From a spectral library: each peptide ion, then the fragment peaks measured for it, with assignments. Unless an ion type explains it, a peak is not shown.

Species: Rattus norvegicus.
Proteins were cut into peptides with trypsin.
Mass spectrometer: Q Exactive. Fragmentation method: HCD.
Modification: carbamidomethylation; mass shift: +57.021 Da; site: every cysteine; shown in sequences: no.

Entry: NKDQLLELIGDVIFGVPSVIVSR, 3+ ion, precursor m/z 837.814
175.119,0.033 y1|199.181,0.029 internal LL-CO|205.097,0.029 internal FG|215.138,0.019 internal LE-CO|226.120,0.019 b2-NH3
227.176,0.027 internal LL|233.165,0.027 internal IF-CO|243.132,0.051 internal LE|261.159,0.028 internal IF|262.151,0.022 y2
266.150,0.021 internal VPS-H2O|272.124,0.044 internal GDV|284.160,0.021 internal VPS|286.140,0.060 internal IGD|318.181,0.036 internal IFG
356.218,0.038 internal LLE|361.219,0.031 y3|379.231,0.106 y7++|385.208,0.045 internal IGDV|397.245,0.024 internal PSVI
399.223,0.035 internal LIGD|474.303,0.050 y4|477.766,0.029 b8++|534.313,0.024 b9++|573.372,0.028 y5
599.313,0.064 b5|620.334,0.039 b11++|660.404,0.060 y6|669.864,0.023 b12++|695.376,0.017 b6-NH3
712.397,0.096 b6|739.444,0.020 y7-H2O|740.430,0.045 y7-NH3|757.456,1.000 y7|841.442,0.131 b7
856.524,0.116 y8|913.546,0.608 y9|954.524,0.165 b8|1049.593,0.035 b9-H2O|1060.614,0.591 y10
1067.609,0.090 b9|1173.699,0.198 y11|1239.656,0.147 b11|1321.693,0.016 b12-NH3|1338.727,0.133 b12
1444.826,0.045 y14|1451.815,0.045 b13
Match confidence: confident